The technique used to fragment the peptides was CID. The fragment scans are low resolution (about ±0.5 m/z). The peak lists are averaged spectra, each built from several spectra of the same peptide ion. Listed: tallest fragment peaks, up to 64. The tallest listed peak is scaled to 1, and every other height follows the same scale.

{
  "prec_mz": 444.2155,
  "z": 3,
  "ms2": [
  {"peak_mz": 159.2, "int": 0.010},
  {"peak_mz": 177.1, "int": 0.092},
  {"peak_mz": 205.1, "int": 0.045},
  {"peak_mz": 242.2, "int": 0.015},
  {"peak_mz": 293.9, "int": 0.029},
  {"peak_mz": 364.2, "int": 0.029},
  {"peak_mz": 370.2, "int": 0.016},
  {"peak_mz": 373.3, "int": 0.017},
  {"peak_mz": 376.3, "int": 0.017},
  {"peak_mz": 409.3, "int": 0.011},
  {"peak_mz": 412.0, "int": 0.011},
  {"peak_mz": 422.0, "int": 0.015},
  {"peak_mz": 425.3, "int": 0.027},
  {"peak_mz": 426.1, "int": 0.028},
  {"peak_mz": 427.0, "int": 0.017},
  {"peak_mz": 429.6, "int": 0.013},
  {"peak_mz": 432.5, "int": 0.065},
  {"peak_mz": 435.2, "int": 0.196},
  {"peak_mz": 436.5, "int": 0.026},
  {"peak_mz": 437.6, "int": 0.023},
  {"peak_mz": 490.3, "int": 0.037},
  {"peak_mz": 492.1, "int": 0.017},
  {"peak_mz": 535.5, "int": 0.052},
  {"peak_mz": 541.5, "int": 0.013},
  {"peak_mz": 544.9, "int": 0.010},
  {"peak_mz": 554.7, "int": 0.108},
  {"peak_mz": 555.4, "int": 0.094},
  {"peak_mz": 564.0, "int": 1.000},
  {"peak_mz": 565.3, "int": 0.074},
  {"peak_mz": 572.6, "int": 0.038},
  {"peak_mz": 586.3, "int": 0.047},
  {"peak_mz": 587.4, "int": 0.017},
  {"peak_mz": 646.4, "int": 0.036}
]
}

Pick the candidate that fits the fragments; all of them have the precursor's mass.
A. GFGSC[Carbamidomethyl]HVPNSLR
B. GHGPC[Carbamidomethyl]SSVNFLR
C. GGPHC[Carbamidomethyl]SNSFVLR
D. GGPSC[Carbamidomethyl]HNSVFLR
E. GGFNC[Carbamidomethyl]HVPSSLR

Candidate A: GFGSC[Carbamidomethyl]HVPNSLR. Totals of matched b and y ions: 10 for A, 3 for B, 2 for C, 2 for D and 3 for E.

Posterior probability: 99%
Explained peaks:
| m/z | ion |
|---|---|
| 177.1 | a(2) |
| 205.1 | b(2) |
| 293.9 | y(5)++ |
| 364.2 | b(7)-H2O++ |
| 535.5 | y(9)++ |
| 554.7 | y(10)-H2O++ |
| 564.0 | y(10)++ |
| 586.3 | y(5) |
| 587.4 | y(5) M+1 |
| 646.4 | b(6) |